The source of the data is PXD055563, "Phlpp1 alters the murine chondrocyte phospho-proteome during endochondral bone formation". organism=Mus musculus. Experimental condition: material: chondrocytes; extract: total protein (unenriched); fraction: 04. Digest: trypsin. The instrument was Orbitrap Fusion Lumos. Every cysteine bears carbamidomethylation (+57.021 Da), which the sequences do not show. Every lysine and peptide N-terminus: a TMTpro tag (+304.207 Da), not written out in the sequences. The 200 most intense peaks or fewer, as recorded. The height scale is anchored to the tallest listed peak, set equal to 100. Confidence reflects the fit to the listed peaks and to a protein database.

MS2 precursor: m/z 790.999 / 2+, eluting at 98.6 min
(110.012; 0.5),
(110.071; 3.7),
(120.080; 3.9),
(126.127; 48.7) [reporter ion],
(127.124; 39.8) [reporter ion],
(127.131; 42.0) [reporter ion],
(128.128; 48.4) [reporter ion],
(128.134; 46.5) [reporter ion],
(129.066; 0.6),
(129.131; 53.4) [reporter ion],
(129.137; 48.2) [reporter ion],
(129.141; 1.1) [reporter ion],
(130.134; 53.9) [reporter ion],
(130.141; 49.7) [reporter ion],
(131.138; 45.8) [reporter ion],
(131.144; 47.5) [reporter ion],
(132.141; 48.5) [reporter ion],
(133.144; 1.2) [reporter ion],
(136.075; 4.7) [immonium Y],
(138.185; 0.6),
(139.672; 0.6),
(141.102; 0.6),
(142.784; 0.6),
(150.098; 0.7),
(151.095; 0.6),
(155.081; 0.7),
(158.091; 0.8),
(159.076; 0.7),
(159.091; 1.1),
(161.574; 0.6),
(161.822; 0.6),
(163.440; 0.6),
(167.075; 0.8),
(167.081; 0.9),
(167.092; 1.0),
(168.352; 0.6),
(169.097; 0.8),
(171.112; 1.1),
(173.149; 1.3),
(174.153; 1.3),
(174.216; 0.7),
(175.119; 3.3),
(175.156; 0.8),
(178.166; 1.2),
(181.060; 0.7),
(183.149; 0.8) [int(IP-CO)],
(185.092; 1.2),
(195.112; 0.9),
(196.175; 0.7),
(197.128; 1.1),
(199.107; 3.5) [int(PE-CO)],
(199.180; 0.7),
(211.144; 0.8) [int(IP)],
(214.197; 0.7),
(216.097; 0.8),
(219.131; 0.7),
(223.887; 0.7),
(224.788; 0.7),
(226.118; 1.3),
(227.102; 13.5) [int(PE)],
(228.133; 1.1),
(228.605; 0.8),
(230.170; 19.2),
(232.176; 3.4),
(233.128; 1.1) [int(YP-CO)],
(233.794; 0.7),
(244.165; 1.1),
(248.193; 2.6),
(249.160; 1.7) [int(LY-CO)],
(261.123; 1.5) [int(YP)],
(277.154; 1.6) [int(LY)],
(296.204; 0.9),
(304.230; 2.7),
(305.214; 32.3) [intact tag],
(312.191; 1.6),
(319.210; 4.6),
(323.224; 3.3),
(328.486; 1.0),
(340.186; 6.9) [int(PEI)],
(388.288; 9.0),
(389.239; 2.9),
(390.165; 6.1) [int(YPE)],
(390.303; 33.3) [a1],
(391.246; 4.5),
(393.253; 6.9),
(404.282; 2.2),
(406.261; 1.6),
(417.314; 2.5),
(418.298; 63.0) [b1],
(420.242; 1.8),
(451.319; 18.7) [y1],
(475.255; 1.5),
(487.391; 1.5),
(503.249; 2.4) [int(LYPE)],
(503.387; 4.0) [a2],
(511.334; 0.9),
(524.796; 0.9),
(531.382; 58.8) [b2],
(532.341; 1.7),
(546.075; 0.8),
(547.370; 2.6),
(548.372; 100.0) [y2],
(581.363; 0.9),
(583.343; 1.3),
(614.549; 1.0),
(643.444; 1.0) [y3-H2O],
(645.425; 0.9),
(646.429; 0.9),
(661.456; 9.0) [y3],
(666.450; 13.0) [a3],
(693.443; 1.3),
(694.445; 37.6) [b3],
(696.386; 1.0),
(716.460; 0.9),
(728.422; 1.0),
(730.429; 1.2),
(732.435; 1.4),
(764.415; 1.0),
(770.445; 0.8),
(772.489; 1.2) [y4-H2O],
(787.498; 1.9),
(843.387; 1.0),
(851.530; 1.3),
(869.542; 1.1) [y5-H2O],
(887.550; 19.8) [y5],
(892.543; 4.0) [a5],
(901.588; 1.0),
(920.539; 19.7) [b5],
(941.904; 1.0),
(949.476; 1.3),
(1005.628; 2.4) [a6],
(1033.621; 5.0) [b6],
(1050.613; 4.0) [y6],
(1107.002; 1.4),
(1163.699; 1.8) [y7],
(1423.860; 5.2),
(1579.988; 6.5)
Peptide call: ILYPEIPK - firm
PTMs: only the fixed ones
Molecular formula: C64[13C]14H127N11[15N]4O18
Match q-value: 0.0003
Species: Mus musculus
Stretches of unproven order: P4-E5